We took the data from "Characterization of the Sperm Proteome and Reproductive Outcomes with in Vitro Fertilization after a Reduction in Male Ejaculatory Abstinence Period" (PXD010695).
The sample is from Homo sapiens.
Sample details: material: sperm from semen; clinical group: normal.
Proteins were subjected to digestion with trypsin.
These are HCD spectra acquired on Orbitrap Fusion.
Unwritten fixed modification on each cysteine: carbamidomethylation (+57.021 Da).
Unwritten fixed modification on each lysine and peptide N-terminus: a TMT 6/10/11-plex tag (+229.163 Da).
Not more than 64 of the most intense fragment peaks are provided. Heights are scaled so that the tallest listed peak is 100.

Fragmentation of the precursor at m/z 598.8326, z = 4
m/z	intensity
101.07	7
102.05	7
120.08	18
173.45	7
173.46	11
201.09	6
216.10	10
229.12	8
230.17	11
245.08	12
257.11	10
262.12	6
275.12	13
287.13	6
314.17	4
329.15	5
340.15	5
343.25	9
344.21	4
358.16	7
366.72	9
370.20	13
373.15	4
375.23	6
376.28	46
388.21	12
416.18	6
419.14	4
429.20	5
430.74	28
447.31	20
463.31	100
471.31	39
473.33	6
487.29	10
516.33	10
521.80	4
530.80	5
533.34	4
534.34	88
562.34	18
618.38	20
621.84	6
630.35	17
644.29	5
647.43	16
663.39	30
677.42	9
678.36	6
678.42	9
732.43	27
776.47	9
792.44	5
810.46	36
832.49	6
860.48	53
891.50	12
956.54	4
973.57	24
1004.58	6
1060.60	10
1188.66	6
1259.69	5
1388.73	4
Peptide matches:
#1 LQFNQLSQAELDELASK (99%)
Modifications: only the fixed ones
Molecular formula: C100[13C]8H176N24[15N]2O34
Precursor error: -1.6 ppm
Explained intensity: 67%
Bonds covered: 16 of 16
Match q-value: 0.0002
Taxon: Homo sapiens
Observed mass: 2391.301 Da
Order not shown by the fragments: none
Assigned peaks:
* 376.28 = y1
* 463.31 = y2
* 534.34 = y3
* 647.43 = y4
* 776.47 = y5
* 891.50 = y6
* 1004.58 = y7
* 343.25 = b1
* 471.31 = b2
* 618.38 = b3
* 732.43 = b4
* 860.48 = b5
* 973.57 = b6
* 1060.60 = b7
* 1188.66 = b8
* 1259.69 = b9
* 1388.73 = b10
* 516.33 = y3-H2O
* 956.54 = b6-NH3
* 832.49 = a5
* 201.09 = internal-AE
* 216.10 = internal-SQ
* 229.12 = internal-LD
* 245.08 = internal-DE
* 262.12 = internal-FN
* 287.13 = internal-SQA
* 314.17 = internal-AEL
* 329.15 = internal-QAE
* 340.15 = internal-ELD-H2O
* 358.16 = internal-ELD
* 416.18 = internal-SQAE
* 429.20 = internal-AELD
* 101.07 = immonium Q
* 102.05 = immonium E
* 120.08 = immonium F
* 230.17 = cleaved tag